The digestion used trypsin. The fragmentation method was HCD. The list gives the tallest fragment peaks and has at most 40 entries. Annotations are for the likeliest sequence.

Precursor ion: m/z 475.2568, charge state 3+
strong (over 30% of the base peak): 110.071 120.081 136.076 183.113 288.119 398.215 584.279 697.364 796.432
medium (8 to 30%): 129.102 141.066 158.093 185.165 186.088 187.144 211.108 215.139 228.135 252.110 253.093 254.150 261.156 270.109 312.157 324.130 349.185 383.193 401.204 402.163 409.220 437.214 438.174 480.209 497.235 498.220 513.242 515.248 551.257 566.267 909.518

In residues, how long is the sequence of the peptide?
Peptide length = 13 residues.

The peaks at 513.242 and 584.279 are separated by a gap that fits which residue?
That is a gap of 71.037, so it matches alanine (A) (residue mass 71.037).

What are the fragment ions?
261.156: y2, 398.215: y3, 513.242: y4, 584.279: y5, 697.364: y6, 349.185: y6++, 796.432: y7, 909.518: y8, 228.135: b2, 515.248: b5, 129.102: y1-H2O, 566.267: y5-H2O, 211.108: b2-NH3, 497.235: b5-H2O, 498.220: b5-NH3, 158.093: NA-CO internal, 186.088: NA internal, 187.144: TL-CO internal, 215.139: TL internal, 252.110: HN internal, 253.093: DH internal, 270.109: ADT-H2O internal, 288.119: ADT internal, 324.130: ADH internal, 401.204: ADTL internal, 402.163: NADT internal, 437.214: IADH internal, 438.174: ADHN internal, 110.071: H immonium

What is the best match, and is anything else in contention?
- LNADTLVIADHNK (confidence 0.99)

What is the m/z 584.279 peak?
The peak at m/z 584.279 is the ion y5, which here means the last 5 residues (ADHNK), charge 1+.